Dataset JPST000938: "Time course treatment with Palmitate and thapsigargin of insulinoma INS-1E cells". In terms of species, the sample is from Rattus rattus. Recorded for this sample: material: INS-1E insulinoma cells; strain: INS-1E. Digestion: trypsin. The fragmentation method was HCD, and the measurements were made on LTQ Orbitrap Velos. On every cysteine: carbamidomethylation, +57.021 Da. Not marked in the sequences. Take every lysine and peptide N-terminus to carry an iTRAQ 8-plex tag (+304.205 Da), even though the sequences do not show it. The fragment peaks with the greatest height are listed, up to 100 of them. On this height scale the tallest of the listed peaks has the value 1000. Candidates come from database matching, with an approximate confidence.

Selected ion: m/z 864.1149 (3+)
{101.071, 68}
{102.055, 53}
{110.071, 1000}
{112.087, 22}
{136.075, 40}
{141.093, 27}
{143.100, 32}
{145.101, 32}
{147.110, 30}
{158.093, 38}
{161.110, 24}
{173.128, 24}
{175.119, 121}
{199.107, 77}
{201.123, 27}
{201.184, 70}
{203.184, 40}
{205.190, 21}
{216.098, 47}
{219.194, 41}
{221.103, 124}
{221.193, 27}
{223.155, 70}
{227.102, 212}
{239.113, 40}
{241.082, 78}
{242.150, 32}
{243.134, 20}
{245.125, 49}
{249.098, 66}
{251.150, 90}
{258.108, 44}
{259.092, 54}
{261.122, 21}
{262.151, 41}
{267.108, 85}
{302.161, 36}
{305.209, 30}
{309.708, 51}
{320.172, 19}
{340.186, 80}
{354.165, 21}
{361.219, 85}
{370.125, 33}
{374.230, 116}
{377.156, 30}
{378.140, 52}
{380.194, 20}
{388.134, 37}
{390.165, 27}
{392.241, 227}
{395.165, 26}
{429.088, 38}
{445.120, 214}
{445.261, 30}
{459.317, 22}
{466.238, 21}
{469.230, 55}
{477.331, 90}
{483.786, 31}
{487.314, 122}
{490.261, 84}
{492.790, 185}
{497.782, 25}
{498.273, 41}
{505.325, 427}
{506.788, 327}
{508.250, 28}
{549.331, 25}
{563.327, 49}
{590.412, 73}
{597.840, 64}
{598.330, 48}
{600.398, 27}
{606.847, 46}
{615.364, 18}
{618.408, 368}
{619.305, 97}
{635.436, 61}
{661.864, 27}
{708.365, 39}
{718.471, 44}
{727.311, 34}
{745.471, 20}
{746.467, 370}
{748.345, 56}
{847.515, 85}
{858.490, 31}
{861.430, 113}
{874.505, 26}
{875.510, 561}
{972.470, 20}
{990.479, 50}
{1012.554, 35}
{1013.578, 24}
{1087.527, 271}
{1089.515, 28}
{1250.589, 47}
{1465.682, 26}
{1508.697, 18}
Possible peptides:
1. SLLQEHLSQYPEIEEEVSR (99%)
Elemental formula: C106[13C]7H180N29[15N]O39
Mass error: -0.0 ppm
Intensity explained: 81%
Backbone bonds with an ion: 18 of 18
Precursor neutral mass: 2589.323 Da
Annotated peaks:
| m/z | ion |
|---|---|
| 110.071 | H immonium |
| 875.510 | b5 |
| 505.325 | b2 |
| 746.467 | b4 |
| 618.408 | b3 |
| 506.788 | b6++ |
| 1087.527 | y9 |
| 392.241 | b1 |
| 227.102 | int. PE |
| 487.314 | b2-H2O |
| 175.119 | y1 |
| 861.430 | y7 |
| 619.305 | y5 |
| 251.150 | int. HL |
| 477.331 | a2 |
| 267.108 | int. EH |
| 847.515 | a5 |
| 361.219 | y3 |
| 490.261 | y4 |
| 340.186 | int. PEI |
| 241.082 | int. EE-H2O |
| 199.107 | int. PE-CO |
| 590.412 | a3 |
| 223.155 | int. HL-CO |
| 101.071 | Q immonium |
| 249.098 | int. EH-H2O |
| 597.840 | b8-H2O++ |
| 748.345 | y6 |
| 469.230 | int. PEIE |
| 259.092 | int. EE |
| 102.055 | E immonium |
| 990.479 | y8 |
| 245.125 | y2-NH3 |
| 563.327 | b7++ |
| 598.330 | b8-NH3++ |
| 1250.589 | y10 |
| 216.098 | int. SQ |
| 606.847 | b8++ |
| 718.471 | a4 |
| 258.108 | int. QE |
| 498.273 | b6-NH3++ |
| 262.151 | y2 |
| 239.113 | int. EH-CO |
| 136.075 | Y immonium |
| 158.093 | y1-NH3 |
| 388.134 | int. EEE |
| 727.311 | int. PEIEEE |
| 370.125 | int. EEE-H2O |
| 242.150 | int. LQ |
| 858.490 | b5-NH3 |
| 305.209 | whole tag |
| 377.156 | int. QEH-H2O |
| 508.250 | int. LQEH |
| 661.864 | b9-H2O++ |
| 390.165 | int. YPE |
| 600.398 | b3-H2O |
| 201.123 | int. LS |
| 395.165 | int. QEH |
| 1465.682 | y12 |
| 497.782 | b6-H2O++ |
| 173.128 | int. LS-CO |
| 112.087 | R-NH3 immonium |
| 466.238 | int. HLSQ |
| 261.122 | int. YP |
| 380.194 | int. EHL |
| 243.134 | int. EI |
| 972.470 | y8-H2O |